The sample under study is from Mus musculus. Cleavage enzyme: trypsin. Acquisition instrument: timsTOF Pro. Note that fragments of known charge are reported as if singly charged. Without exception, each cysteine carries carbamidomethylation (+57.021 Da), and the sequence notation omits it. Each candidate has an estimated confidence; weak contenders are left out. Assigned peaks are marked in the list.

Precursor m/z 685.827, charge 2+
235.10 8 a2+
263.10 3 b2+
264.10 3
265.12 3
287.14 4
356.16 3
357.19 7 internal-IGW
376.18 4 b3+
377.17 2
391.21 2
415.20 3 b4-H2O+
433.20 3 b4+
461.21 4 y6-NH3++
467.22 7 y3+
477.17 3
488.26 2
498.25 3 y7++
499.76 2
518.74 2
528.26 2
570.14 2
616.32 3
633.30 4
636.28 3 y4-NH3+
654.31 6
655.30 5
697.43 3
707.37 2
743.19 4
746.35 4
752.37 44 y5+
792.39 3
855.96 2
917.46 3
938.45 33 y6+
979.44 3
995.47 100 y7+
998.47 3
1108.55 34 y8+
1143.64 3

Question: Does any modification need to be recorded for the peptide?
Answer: No, none.

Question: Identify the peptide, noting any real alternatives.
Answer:
  DFIGWVWYER (confidence 0.99)

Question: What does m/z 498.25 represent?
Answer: Identity of m/z 498.25: y7++ - the last 7 residues (GWVWYER), charge 2+.

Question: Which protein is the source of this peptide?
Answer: Beta-glucuronidase (Gusb, P12265), residues 94 to 103.

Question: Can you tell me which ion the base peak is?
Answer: You are looking at y7+ at m/z 995.47, which corresponds to the last 7 residues (GWVWYER), charge 1+.